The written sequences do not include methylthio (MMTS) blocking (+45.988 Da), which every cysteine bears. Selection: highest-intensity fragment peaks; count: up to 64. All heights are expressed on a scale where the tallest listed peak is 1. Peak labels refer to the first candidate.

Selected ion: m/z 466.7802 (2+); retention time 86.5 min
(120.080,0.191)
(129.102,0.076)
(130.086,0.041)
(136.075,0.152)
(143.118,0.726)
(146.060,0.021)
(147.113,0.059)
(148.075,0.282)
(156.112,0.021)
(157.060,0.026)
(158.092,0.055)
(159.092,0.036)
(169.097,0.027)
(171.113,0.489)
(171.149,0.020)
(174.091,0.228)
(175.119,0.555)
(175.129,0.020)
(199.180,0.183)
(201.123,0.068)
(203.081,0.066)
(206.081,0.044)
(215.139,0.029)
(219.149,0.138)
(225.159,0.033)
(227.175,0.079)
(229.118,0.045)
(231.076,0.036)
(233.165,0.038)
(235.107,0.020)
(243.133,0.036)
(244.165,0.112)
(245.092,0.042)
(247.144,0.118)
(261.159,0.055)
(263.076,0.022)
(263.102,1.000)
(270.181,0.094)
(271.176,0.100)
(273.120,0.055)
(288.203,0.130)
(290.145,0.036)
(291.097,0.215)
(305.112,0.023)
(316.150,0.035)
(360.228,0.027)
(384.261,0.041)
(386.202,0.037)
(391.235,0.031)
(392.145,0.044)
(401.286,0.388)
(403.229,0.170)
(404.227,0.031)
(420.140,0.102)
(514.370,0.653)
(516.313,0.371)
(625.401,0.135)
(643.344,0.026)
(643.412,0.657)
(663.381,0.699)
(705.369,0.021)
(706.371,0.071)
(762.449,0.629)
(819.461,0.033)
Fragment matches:
m/z 143.118: a2
m/z 663.381: y5
m/z 643.412: b6
m/z 762.449: y6
m/z 175.119: y1
m/z 171.113: b2
m/z 516.313: y4
m/z 120.080: imm F
m/z 199.180: internal LL-CO
m/z 403.229: y3
m/z 219.149: internal VF-CO
m/z 625.401: b6-H2O
m/z 247.144: internal VF
m/z 270.181: b3
m/z 227.175: internal LL
m/z 201.123: internal LD-CO
m/z 261.159: internal FL
m/z 158.092: y1-NH3
m/z 273.120: y2-NH3
m/z 229.118: internal LD
m/z 233.165: internal FL-CO
m/z 386.202: y3-NH3
m/z 290.145: y2
m/z 360.228: internal VFL
Interpretation: AVVFLLDR [0.99]
Modified residues: none
Formula: C44H73N11O11
Calculated monoisotopic mass: 931.5491 Da
Mass error: -3.5 ppm
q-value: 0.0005
Observed mass: 931.546 Da

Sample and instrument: The sample material stems from Marchantia polymorpha. Protease used: trypsin. Note that the data were acquired on Orbitrap Exploris 480 with HCD fragmentation.